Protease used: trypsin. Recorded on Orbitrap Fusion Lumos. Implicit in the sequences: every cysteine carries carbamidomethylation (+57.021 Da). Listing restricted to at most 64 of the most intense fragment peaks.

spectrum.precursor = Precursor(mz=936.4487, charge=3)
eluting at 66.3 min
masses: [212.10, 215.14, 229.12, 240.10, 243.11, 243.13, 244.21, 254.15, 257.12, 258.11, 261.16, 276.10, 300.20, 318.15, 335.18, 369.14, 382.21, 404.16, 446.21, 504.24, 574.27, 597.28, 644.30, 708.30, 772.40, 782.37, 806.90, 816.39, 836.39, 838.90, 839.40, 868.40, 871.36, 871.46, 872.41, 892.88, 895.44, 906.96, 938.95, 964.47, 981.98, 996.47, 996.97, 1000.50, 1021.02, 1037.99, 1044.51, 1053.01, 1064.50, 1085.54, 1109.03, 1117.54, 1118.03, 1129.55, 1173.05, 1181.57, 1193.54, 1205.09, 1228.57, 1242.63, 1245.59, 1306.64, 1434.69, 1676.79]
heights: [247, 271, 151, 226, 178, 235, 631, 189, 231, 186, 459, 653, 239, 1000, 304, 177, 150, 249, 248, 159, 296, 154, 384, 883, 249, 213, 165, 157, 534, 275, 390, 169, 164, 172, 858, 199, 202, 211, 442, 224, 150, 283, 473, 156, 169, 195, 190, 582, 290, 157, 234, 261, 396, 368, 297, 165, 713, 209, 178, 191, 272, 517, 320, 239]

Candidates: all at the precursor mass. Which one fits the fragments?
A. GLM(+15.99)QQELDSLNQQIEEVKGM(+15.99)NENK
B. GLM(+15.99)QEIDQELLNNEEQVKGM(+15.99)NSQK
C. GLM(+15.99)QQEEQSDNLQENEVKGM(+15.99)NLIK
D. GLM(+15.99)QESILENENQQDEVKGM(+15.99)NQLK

Candidate A. Compare the matched b and y ions: 22 for A, 6 for B, 7 for C and 6 for D.

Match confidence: 99%
Ions assigned: 261.16 [y2], 504.24 [y4], 708.30 [y6], 836.39 [y7], 1064.50 [y9], 1193.54 [y10], 597.28 [y10^2+], 1306.64 [y11], 1434.69 [y12], 1676.79 [y14], 838.90 [y14^2+], 895.44 [y15^2+], 938.95 [y16^2+], 996.47 [y17^2+], 1053.01 [y18^2+], 1117.54 [y19^2+], 1181.57 [y20^2+], 318.15 [b3], 446.21 [b4], 574.27 [b5], 816.39 [b7], 1245.59 [b11], 644.30 [y6-CH4SO], 772.40 [y7-CH4SO], 871.46 [y8-CH4SO], 1129.55 [y10-CH4SO], 1242.63 [y11-CH4SO], 806.90 [y14-CH4SO^2+], 906.96 [y16-CH4SO^2+], 964.47 [y17-CH4SO^2+], 1021.02 [y18-CH4SO^2+], 1044.51 [y18-NH3^2+], 1085.54 [y19-CH4SO^2+], 1109.03 [y19-NH3^2+], 1173.05 [y20-NH3^2+], 254.15 [b3-CH4SO], 382.21 [b4-CH4SO], 215.14 [EL-CO internal], 229.12 [LD internal], 240.10 [QE-H2O internal], 243.11 [NQ internal], 243.13 [EL internal], 257.12 [QQ internal], 258.11 [QE internal], 276.10 [M(+15.99)Q internal], 404.16 [M(+15.99)QQ internal], 839.40 [y14^2+ isotope], 996.97 [y17^2+ isotope], 1118.03 [y19^2+ isotope]